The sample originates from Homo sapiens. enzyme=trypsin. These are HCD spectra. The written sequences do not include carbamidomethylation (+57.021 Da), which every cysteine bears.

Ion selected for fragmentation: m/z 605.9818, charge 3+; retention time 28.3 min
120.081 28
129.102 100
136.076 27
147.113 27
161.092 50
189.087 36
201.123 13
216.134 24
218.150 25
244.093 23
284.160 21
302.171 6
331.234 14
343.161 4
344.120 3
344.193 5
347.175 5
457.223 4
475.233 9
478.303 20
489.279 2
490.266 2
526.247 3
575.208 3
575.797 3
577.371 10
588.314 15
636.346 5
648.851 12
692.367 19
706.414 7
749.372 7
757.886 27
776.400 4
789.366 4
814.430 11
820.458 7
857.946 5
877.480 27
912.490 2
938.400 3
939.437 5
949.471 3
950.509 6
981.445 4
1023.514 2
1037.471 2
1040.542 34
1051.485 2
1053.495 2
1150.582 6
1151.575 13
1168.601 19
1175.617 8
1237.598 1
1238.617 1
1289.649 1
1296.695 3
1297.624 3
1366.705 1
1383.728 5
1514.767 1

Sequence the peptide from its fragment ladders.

For precursor m/z 605.9818 and charge 3+: neutral mass 1814.924 Da.

The y series is read from the C-terminus and starts from water plus a proton (19.018):
y1 147.113: +128.095 = K
y2 218.150: +71.037 = A
y3 331.234: +113.084 = L/I
y4 478.303: +147.069 = F
y5 577.371: +99.068 = V
y6 706.414: +129.043 = E
y7 820.458: +114.044 = N
y8 877.480: +57.022 = G
y9 1040.542: +163.062 = Y
y10 1168.601: +128.059 = Q
y11 1296.695: +128.094 = K
y12 1383.728: +87.033 = S
y13 1514.767: +131.039 = M
Gap between the last y ion and the whole peptide (MH+): 301.16 = a stretch that the mass alone does not identify

The b ladder begins at 1.007 (a proton) and is read from the N-terminus:
b2 189.087: +188.080 = a gap that fits G + M, or S + T (order open)
b3 302.171: +113.084 = L/I
b(n) 776.400: +474.229 = a stretch that the mass alone does not identify

So far the sequence reads [188.080]LMSKQYGNEVFLAK, with masses in place of the unread parts. I and L are not distinguished.

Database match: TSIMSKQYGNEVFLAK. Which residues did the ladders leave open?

188.080 Da is TS, whose residues add up to 188.080.
Whole peptide: calculated 1814.924 Da, measured 1814.924.

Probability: 99%
Interpreted peaks: 120.081 is F immonium | 129.102 is y1-H2O | 136.076 is Y immonium | 147.113 is y1 | 161.092 is a2 | 189.087 is b2 | 201.123 is y2-NH3 | 216.134 is internal-SK | 218.150 is y2 | 244.093 is internal-NE | 284.160 is b3-H2O | 302.171 is b3 | 331.234 is y3 | 343.161 is internal-NEV | 344.193 is internal-SKQ | 347.175 is internal-MSK | 475.233 is internal-MSKQ | 478.303 is y4 | 575.797 is y10-H2O^2 | 577.371 is y5 | 648.851 is y11^2 | 692.367 is y12^2 | 706.414 is y6 | 749.372 is y13-NH3^2 | 757.886 is y13^2 | 776.400 is b7 | 814.430 is y14^2 | 820.458 is y7 | 857.946 is y15^2 | 877.480 is y8 | 1023.514 is y9-NH3 | 1040.542 is y9 | 1150.582 is y10-H2O | 1151.575 is y10-NH3 | 1168.601 is y10 | 1296.695 is y11 | 1366.705 is y12-NH3 | 1383.728 is y12 | 1514.767 is y13